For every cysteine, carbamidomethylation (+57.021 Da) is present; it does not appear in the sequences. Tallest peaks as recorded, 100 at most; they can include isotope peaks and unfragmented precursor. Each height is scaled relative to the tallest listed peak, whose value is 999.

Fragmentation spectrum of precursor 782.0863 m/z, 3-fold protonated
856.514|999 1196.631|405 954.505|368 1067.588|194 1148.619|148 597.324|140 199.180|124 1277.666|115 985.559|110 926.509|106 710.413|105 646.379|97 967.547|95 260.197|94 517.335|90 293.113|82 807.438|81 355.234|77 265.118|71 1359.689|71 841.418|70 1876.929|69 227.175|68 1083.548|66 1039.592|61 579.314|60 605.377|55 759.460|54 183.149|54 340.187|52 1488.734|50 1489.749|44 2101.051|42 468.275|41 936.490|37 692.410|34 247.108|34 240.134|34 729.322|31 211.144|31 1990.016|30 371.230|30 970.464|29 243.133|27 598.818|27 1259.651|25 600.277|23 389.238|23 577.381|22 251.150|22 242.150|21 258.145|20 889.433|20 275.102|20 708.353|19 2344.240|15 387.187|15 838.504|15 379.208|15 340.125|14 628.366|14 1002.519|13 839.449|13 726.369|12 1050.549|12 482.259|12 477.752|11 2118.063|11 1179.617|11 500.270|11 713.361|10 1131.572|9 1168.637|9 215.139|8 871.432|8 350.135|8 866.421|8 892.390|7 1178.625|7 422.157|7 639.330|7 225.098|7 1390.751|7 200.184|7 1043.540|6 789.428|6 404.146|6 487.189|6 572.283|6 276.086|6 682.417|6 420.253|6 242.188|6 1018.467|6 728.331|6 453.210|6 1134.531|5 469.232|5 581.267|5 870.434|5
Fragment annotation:
- 260.197: y2
- 389.238: y3
- 517.335: y4
- 646.379: y5
- 759.460: y6
- 856.514: y7
- 985.559: y8
- 1148.619: y9
- 1277.666: y10
- 639.330: y10(2+)
- 1390.751: y11
- 870.434: y14(2+)
- 1876.929: y15
- 1990.016: y16
- 2118.063: y17
- 227.175: b2
- 355.234: b3
- 605.377: b5
- 692.410: b6
- 807.438: b7
- 954.505: b8
- 477.752: b8(2+)
- 1067.588: b9
- 1196.631: b10
- 598.818: b10(2+)
- 1359.689: b11
- 1488.734: b12
- 242.188: y2-H2O
- 371.230: y3-H2O
- 628.366: y5-H2O
- 838.504: y7-H2O
- 967.547: y8-H2O
- 1259.651: y10-H2O
- 2101.051: y17-NH3
- 789.428: b7-H2O
- 936.490: b8-H2O
- 1178.625: b10-H2O
- 199.180: a2
- 577.381: a5
- 926.509: a8
- 1039.592: a9
- 1168.637: a10
- 2344.240: p
- 183.149: int. PI-CO
- 211.144: int. PI
- 215.139: int. IE-CO
- 225.098: int. HS
- 240.134: int. EK-H2O
- 242.150: int. LQ
- 243.133: int. IE
- 251.150: int. LH
- 258.145: int. EK
- 265.118: int. EY-CO
- 275.102: int. EY-H2O
- 293.113: int. EY
- 340.125: int. HSD
- 340.187: int. EPI
- 350.135: int. SDF
- 379.208: int. QLH
- 387.187: int. EKE
- 404.146: int. EYE-H2O
- 422.157: int. EYE
- 453.210: int. LHSD
- 469.232: int. EPIE
- 500.270: int. IEKE
- 597.324: int. PIEKE
- 710.413: int. PIEKEI
- 200.184: a2 M+1
- 1489.749: b12 M+1
Leading candidate: LLQLHSDFIEYEPIEKEIK
Estimated confidence: very strong, 99%
Mods: none
Chemical formula: C109H170N24O33
Error: +0.4 ppm
Stretches of unproven order: I18-K19

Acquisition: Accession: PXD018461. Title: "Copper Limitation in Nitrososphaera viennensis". This one is from Nitrososphaera viennensis EN76. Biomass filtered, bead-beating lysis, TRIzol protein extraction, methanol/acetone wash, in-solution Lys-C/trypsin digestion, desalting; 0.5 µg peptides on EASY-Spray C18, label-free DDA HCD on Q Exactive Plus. The sample: strain: EN76; material: cells; treatment: copper limitation (TETA chelator); time: 13 days; extract: TRIzol protein extract. Protein digestion was performed with trypsin. Source instrument: Q Exactive Plus. The peak lists were processed by MaxQuant, which moves fragments of known charge to their 1+ m/z.